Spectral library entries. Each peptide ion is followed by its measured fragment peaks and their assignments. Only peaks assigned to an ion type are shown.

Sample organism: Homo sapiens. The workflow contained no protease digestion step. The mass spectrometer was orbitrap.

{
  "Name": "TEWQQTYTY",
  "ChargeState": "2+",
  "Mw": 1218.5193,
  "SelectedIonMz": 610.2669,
  "mz": [136.076, 159.092, 182.082, 203.103, 212.104, 213.088, 230.114, 231.098, 257.125, 265.119, 283.130, 315.146, 417.178, 428.183, 443.205, 527.225, 545.238, 673.295, 756.336],
  "ab": [100, 42, 60, 32, 7, 4, 5, 23, 7, 19, 34, 25, 8, 7, 5, 3, 7, 4, 4],
  "ion": ["immonium Y", "immonium W", "y1", "a2", "int QT-H2O", "b2-H2O", "int QT", "b2", "int QQ", "y2-H2O", "y2", "int WQ", "b3", "y3-H2O", "int WQQ", "b4-H2O", "b4", "b5", "b6-H2O"]
}
Probability: 0.99

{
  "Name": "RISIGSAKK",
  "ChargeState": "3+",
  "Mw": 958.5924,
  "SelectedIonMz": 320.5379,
  "mz": [129.103, 130.087, 147.113, 200.140, 242.199, 245.653, 257.198, 270.194, 275.209, 329.231, 339.215, 345.177, 346.246, 357.226, 433.278, 442.315, 470.311, 472.289, 490.300, 527.331],
  "ab": [100, 8, 10, 14, 7, 2, 3, 23, 10, 22, 22, 3, 8, 83, 16, 11, 5, 7, 31, 7],
  "ion": ["y1-H2O", "y1-NH3", "y1", "int AK", "a2", "y5++", "y2-H2O", "b2", "y2", "a3", "b3-H2O", "int SIGS", "y3", "b3", "y4", "a4", "b4", "y5-H2O", "y5", "b5"]
}
Probability: 0.99